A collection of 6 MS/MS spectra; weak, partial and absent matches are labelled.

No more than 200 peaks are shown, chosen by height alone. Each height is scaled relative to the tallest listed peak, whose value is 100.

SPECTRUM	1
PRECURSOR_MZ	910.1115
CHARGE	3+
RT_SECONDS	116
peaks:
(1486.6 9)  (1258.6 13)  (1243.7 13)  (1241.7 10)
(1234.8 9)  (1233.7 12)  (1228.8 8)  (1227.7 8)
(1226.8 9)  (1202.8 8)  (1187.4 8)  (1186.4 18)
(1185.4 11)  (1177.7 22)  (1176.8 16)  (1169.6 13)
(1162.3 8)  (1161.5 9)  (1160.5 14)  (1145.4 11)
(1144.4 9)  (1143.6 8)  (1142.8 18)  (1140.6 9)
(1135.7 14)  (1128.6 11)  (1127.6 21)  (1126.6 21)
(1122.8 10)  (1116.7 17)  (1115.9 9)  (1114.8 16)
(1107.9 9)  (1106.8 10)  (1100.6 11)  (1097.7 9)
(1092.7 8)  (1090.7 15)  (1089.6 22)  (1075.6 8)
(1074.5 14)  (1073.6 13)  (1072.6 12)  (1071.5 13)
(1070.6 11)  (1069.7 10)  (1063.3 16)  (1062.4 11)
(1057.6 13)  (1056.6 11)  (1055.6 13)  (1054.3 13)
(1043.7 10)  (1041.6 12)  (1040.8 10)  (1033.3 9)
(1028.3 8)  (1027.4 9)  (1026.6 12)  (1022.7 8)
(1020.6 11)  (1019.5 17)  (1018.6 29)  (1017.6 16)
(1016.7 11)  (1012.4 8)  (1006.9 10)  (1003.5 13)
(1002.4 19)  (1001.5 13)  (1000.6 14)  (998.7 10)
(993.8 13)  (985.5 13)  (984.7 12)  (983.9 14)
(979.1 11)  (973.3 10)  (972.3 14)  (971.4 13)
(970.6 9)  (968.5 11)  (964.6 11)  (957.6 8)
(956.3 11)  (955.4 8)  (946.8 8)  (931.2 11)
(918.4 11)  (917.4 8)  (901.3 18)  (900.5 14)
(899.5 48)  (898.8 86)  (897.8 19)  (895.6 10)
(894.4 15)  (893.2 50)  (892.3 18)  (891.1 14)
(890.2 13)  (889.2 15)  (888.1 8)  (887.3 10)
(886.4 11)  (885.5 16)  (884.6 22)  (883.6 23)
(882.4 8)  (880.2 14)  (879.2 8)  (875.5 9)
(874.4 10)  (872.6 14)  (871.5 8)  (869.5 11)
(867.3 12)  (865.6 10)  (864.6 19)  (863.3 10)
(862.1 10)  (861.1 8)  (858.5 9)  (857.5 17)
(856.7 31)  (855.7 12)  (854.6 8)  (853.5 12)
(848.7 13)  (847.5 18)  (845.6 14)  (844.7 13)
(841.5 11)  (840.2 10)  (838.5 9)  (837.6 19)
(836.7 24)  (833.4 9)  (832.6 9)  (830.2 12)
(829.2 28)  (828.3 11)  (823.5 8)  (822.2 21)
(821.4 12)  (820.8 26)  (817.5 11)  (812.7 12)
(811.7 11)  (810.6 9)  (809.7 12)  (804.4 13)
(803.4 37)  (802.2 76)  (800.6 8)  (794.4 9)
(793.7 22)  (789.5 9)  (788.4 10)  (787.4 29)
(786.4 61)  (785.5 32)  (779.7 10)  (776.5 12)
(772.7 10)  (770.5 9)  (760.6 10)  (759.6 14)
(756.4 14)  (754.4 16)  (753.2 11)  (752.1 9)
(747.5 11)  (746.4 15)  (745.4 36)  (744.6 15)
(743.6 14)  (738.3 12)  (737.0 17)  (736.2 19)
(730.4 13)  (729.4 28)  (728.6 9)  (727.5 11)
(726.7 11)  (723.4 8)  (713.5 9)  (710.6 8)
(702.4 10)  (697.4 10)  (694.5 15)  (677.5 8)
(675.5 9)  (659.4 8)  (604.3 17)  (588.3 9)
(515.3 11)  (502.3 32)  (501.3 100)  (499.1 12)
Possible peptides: none found

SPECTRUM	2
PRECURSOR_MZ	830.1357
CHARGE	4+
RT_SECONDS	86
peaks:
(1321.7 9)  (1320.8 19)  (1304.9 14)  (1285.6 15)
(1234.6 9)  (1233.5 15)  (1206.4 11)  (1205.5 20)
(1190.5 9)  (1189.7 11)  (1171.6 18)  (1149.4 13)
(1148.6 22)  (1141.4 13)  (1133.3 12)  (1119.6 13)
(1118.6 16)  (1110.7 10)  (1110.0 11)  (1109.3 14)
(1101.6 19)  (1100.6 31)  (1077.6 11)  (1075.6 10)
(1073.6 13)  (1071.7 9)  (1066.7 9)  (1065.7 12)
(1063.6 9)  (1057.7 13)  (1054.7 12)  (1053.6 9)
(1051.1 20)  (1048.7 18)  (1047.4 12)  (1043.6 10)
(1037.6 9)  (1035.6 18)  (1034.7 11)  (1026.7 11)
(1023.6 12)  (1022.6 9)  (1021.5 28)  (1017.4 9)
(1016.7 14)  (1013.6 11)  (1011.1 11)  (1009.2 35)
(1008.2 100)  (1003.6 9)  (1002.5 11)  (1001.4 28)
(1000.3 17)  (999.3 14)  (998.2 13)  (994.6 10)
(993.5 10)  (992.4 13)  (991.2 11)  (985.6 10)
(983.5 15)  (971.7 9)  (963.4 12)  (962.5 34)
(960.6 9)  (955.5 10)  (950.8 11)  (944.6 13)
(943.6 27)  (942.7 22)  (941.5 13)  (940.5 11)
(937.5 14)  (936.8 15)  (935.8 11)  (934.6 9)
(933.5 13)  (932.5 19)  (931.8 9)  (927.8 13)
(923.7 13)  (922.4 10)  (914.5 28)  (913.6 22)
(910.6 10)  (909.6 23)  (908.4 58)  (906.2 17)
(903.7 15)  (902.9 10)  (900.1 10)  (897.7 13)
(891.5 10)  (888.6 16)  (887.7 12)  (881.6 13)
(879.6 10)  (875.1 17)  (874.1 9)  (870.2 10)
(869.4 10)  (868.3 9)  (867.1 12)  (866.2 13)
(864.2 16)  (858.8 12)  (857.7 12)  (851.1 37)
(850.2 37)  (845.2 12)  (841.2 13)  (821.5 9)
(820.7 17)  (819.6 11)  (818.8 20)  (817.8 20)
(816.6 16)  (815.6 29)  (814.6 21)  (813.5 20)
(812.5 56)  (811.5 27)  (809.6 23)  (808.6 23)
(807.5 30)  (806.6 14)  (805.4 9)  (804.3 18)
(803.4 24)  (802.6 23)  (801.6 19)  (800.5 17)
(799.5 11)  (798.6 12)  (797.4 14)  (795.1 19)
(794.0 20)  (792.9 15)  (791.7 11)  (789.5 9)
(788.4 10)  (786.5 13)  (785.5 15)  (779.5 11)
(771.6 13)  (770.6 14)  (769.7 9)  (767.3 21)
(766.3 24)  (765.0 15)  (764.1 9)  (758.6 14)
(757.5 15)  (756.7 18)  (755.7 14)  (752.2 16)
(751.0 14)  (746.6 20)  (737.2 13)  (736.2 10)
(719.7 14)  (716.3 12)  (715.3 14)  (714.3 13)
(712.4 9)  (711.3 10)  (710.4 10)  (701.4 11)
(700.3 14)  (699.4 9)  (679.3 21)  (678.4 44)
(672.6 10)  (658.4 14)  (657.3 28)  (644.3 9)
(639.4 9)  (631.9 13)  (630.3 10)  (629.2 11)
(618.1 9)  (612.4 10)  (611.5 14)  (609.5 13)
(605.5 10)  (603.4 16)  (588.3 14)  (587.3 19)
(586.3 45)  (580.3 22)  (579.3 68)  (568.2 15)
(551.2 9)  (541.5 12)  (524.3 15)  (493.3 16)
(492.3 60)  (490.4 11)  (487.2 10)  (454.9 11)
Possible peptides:
1. GDGEQVAGGETVANW[+31.9898]DPHTM[+15.9949]PVITEVSGFIR, uncertain
2. GDGEQVAGGETVANW[+31.9898]DP[+15.9949]HTMPVITEVSGFIR, outside chance
3. GDGEQVAGGETVANW[+31.9898]DPH[+15.9949]TMPVITEVSGFIR, outside chance
4. GDGEQVAGGETVANW[+31.9898]DPHTMP[+15.9949]VITEVSGFIR, outside chance
The fragments leave the site open.
Peak labels for the leading candidate: y4 (492.3) | y5 +S (579.3) | y6 +V (678.4) | y7 +E (807.5) | y8 +T (908.4) | y9 +I (1021.5) | b5 (487.2) | b6 +V (586.3) | b7 +A (657.3) | b8 +G (714.3) | b11 +GET (1001.4) | b12 +V (1100.6) | b13 +A (1171.6) | b14 +N (1285.6) | b20²⁺ (1051.1) | y17-H2O²⁺ (1008.2) | y4 13C (493.3) | y5 13C (580.3) | b6 13C (587.3) | b7 13C (658.4) | y6 13C (679.3) | y8 13C (909.6) | b11 13C (1002.5) | y9 13C (1022.6) | b12 13C (1101.6)

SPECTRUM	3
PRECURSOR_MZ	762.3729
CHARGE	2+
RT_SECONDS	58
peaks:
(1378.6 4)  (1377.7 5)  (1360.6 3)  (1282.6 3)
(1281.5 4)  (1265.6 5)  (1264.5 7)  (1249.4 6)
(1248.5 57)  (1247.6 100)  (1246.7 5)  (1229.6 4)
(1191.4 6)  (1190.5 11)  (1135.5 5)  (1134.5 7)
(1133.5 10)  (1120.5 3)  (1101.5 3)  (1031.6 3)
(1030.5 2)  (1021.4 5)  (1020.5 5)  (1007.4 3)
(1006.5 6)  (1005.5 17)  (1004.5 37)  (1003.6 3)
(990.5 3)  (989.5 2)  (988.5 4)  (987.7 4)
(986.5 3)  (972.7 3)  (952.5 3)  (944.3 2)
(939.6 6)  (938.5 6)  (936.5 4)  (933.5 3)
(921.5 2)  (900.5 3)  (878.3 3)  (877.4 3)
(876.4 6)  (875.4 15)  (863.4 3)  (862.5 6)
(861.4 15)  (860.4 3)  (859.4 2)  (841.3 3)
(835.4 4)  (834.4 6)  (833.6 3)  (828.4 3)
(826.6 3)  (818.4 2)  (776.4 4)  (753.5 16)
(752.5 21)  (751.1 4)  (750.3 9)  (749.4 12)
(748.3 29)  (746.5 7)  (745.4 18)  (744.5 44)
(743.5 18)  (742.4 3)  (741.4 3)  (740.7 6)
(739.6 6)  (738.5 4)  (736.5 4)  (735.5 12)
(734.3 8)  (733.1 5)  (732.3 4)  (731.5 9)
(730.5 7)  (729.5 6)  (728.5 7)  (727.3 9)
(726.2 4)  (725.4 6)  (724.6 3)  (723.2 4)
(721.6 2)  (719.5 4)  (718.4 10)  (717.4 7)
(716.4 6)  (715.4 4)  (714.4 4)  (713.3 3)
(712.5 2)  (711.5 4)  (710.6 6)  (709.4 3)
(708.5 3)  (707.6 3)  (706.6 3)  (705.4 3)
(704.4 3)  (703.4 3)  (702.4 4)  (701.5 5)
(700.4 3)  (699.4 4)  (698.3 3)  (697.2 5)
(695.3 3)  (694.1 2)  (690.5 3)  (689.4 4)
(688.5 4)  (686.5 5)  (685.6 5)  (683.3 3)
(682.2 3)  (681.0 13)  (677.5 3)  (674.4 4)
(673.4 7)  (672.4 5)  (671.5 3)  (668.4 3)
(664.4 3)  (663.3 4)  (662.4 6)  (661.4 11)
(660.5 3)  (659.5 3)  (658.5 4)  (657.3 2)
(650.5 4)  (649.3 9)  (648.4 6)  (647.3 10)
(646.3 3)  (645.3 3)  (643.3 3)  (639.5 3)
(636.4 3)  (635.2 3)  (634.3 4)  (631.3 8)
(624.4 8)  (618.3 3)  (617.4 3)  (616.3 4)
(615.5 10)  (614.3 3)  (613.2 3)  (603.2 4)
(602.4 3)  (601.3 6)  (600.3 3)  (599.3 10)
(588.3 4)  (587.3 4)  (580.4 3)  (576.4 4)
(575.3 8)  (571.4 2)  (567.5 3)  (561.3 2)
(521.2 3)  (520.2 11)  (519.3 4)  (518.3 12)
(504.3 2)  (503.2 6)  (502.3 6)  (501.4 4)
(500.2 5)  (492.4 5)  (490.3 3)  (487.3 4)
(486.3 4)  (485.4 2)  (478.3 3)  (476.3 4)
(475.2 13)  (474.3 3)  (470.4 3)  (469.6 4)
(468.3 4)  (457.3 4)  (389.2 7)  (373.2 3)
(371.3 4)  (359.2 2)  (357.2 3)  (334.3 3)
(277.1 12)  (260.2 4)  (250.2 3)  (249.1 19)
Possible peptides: no confident match

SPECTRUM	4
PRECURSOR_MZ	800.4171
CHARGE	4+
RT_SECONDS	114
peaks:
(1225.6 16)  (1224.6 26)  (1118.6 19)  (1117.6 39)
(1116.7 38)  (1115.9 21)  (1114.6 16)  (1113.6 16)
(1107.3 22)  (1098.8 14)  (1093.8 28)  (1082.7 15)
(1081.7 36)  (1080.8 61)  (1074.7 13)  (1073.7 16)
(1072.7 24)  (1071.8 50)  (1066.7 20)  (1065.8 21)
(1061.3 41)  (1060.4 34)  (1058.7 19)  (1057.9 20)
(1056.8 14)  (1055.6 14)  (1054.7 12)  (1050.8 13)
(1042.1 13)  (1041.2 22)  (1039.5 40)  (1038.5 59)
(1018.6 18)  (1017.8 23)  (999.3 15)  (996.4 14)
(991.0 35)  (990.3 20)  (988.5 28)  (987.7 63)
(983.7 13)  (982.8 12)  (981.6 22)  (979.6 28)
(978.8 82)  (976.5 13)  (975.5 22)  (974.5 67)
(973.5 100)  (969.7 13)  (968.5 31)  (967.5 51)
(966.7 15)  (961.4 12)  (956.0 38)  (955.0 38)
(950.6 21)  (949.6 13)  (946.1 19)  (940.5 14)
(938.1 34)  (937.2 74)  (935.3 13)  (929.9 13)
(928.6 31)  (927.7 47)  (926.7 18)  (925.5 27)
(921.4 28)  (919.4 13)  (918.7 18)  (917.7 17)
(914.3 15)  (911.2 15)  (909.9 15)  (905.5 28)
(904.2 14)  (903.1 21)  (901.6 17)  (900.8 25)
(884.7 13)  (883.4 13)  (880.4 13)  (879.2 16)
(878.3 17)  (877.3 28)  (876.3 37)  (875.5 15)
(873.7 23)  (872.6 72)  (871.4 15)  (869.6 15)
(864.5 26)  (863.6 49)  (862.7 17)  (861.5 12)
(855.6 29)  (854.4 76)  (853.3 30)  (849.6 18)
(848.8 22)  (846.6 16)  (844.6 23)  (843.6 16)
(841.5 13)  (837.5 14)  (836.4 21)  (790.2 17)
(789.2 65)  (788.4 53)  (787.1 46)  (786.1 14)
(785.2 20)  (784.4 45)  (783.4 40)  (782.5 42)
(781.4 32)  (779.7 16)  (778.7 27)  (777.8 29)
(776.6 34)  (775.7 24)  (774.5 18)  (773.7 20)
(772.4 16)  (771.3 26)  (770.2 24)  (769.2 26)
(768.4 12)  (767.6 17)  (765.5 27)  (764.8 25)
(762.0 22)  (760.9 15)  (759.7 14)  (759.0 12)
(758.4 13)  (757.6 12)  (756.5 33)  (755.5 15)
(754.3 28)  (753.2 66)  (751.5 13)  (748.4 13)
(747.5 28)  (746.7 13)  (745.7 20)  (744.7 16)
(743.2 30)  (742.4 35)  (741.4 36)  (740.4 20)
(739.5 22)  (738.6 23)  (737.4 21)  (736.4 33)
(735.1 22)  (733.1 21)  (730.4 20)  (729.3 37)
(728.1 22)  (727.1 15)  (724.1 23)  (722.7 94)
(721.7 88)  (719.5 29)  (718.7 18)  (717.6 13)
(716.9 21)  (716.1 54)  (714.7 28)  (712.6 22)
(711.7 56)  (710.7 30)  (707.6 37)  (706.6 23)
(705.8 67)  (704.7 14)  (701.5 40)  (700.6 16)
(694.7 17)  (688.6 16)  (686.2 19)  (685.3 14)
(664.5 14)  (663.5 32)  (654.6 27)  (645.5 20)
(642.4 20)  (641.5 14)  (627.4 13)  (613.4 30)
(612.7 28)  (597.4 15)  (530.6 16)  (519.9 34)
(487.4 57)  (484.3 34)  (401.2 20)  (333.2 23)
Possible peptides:
1. VEATPQDIIAWTEGNALVATGSPFSPVIWK via the M+1 peak, probable
Peak labels: y2 +WK (333.2) | y5 +PVI (642.4) | y6 +S (729.3) | y7 +F (876.3) | y8 +P (973.5) | y9 +S (1060.4) | y10 +G (1117.6) | y15²⁺ (787.1) | y17²⁺ +GN (872.6) | y18²⁺ +E (937.2) | y19²⁺ +T (987.7) | y20²⁺ +W (1080.8) | b4 (401.2) | b7 +PQD (741.4) | b8 +I (854.4) | b9 +I (967.5) | b10 +A (1038.5) | b11 +W (1224.6) | b18²⁺ (955.0) | b19²⁺ +A (991.0) | b20²⁺ +T (1041.2) | y6 13C (730.4) | b8 13C (855.6) | b9 13C (968.5) | y8 13C (974.5) | b10 13C (1039.5) | y10 13C (1118.6) | b11 13C (1225.6)

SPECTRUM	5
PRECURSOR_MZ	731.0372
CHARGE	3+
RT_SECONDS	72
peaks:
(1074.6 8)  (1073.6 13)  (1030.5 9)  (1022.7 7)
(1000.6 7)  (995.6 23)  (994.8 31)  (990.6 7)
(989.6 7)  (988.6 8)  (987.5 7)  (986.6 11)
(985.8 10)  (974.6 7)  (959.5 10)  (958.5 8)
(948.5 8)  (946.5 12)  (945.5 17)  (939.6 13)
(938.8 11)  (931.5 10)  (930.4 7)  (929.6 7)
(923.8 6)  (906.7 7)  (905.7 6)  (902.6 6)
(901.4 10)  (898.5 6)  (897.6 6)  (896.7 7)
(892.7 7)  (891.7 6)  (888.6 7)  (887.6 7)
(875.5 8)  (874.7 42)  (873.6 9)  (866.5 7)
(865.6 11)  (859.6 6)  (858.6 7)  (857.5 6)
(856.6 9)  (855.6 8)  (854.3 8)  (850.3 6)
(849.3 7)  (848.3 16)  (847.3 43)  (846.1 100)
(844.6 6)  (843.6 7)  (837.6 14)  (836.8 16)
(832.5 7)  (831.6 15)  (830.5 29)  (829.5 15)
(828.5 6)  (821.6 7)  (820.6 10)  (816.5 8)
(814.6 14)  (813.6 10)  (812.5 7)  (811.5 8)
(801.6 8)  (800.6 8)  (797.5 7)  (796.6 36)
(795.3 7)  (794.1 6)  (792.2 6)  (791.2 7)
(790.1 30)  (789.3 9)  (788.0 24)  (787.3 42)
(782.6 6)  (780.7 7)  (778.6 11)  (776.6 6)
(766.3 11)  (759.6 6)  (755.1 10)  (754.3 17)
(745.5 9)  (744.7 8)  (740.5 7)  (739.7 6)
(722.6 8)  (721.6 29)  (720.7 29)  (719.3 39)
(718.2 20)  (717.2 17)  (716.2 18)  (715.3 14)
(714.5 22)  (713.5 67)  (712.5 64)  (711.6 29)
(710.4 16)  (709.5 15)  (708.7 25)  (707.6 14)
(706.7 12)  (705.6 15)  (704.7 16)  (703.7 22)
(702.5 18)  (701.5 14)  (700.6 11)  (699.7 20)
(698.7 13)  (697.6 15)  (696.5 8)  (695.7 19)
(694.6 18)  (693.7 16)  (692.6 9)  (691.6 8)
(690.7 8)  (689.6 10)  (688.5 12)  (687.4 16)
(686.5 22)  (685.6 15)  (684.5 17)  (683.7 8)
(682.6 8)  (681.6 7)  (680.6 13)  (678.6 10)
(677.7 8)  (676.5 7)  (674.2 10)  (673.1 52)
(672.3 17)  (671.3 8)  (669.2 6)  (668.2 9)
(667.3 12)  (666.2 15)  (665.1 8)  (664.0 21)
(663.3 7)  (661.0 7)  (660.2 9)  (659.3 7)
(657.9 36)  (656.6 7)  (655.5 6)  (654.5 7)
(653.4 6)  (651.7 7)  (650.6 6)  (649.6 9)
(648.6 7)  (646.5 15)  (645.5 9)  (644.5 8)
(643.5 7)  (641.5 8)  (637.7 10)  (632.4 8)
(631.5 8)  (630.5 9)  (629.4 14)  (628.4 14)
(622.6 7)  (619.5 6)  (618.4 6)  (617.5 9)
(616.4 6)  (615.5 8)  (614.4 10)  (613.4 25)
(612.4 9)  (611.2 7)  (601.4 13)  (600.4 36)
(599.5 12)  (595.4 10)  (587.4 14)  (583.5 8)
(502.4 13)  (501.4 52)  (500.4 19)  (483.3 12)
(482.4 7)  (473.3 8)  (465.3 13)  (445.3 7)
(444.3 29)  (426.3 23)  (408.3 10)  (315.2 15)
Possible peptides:
1. TTPSIIAYTQDGETLVGQ[+0.9840]PAK, secure
Mass error: -7.2 ppm
Peak labels: y3 +PAK (315.2) | y4 +Q[+0.9840] (444.3) | y5 +G (501.4) | y6 +V (600.4) | y7 +L (713.5) | y8 +T (814.6) | y10 +GE (1000.6) | y13²⁺ +TQD (673.1) | y15²⁺ +AY (790.1) | y19²⁺ (994.8) | b5 (500.4) | b6 +I (613.4) | b7 +A (684.5) | b9 +YT (948.5) | b15²⁺ (796.6) | b16²⁺ +V (846.1) | b17²⁺ +G (874.7) | y4-H2O (426.3) | b6-H2O (595.4) | b8-H2O (829.5) | y4 13C (445.3) | y5 13C (502.4) | y6 13C (601.4) | b6 13C (614.4) | y7 13C (714.5)

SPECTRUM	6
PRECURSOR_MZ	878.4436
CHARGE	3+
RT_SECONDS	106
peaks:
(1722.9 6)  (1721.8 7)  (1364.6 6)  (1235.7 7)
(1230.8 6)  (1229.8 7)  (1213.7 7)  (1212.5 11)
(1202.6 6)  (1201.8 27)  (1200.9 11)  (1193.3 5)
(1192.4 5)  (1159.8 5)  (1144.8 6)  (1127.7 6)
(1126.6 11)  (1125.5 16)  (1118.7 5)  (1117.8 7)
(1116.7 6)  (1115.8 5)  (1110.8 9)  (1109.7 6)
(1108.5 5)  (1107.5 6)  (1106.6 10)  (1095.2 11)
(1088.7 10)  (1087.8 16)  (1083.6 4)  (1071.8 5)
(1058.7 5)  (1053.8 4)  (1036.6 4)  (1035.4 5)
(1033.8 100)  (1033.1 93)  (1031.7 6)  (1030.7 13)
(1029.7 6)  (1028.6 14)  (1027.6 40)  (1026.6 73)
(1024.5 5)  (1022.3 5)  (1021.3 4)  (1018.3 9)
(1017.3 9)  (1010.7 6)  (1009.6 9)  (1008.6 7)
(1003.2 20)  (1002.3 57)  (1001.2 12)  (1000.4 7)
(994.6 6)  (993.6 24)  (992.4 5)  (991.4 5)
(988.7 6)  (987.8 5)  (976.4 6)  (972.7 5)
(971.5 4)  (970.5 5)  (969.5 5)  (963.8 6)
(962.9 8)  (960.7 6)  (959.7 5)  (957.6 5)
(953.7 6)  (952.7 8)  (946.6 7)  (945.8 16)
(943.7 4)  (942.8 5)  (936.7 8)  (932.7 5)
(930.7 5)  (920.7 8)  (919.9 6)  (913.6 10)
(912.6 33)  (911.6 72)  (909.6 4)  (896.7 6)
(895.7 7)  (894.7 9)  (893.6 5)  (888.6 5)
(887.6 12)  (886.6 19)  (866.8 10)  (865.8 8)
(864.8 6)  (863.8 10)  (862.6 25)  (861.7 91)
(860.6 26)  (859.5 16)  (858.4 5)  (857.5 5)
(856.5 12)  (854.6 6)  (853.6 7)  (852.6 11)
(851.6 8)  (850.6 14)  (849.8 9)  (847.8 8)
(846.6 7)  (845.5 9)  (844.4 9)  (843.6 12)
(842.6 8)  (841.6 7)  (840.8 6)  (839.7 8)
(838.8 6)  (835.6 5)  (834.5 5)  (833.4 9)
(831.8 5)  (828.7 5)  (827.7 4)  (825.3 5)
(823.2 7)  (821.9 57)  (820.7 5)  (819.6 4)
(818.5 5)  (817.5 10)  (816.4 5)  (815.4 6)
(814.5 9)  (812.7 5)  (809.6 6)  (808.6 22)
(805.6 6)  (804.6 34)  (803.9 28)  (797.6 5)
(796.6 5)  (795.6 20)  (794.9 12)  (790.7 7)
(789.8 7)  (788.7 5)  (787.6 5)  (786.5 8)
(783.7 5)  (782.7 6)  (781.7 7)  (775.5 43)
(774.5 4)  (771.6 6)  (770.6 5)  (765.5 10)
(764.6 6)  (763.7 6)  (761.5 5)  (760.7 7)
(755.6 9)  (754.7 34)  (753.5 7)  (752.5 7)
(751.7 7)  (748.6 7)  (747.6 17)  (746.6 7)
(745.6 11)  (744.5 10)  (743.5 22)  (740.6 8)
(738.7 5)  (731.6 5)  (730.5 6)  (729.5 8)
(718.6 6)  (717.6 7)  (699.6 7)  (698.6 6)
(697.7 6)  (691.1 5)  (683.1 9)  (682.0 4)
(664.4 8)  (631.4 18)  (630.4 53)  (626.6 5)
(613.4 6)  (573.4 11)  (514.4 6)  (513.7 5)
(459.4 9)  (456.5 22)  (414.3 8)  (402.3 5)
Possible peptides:
1. AH[+15.9949]DINLTNLLEEEVDPALGNGGLGR, outside chance
Peak labels: y4 (402.3) | y5 +G (459.4) | y6 +N (573.4) | y7 +G (630.4) | y8 +L (743.5) | y9 +A (814.5) | y10 +P (911.6) | y10²⁺ (456.5) | y11 +D (1026.6) | y12 +V (1125.5) | y20²⁺ (1033.8) | b13²⁺ (754.7) | b14²⁺ +V (804.6) | b18²⁺ (1002.3) | b23²⁺ (1201.8) | y11-NH3 (1009.6) | b14-H2O²⁺ (795.6) | b18-H2O²⁺ (993.6) | y7 13C (631.4) | y8 13C (744.5) | y9 13C (815.4) | y10 13C (912.6) | y11-NH3 13C (1010.7) | y11 13C (1027.6) | y12 13C (1126.6)

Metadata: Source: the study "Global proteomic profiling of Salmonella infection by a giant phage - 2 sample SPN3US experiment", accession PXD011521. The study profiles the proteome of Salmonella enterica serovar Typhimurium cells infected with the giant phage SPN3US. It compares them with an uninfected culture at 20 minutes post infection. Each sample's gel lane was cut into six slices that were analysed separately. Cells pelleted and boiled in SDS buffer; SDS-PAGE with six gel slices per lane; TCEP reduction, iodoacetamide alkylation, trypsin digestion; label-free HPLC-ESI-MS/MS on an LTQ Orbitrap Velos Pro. The sample was digested using trypsin. Instrument = LTQ Orbitrap Velos. Fragment tolerance: 0.5 m/z.